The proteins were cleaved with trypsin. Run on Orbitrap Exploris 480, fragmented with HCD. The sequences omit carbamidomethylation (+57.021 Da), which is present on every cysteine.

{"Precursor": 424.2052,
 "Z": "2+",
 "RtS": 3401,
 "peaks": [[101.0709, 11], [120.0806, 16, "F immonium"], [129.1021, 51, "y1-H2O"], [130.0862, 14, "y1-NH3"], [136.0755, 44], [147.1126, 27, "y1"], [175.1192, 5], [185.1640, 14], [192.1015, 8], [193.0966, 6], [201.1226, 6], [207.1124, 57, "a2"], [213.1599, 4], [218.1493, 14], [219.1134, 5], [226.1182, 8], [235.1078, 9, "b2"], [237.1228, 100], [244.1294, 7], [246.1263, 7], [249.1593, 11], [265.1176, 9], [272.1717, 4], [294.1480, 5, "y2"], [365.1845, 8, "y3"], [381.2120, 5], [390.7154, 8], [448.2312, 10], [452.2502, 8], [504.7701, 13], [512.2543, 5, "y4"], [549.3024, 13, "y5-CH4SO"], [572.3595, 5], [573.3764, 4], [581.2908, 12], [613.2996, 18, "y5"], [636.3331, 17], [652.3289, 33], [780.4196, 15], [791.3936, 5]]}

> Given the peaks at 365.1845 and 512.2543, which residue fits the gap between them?
That is a gap of 147.0698, so it matches phenylalanine (F) (residue mass 147.0684).

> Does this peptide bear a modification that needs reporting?
Yes, the peptide carries oxidation on M6.

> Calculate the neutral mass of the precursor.
Neutral mass = 2 × (m/z − 1.00728) = 846.396 Da.

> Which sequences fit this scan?
* SFTFAM[Oxidation]K - secure
Probably mixed in: TYLDKAEAYAK (3+), giving y2 = 218.1493, b2 = 265.1176, y3 = 381.2120, y4 = 452.2502, y5 = 581.2908, y6 = 652.3289, y7 = 780.4196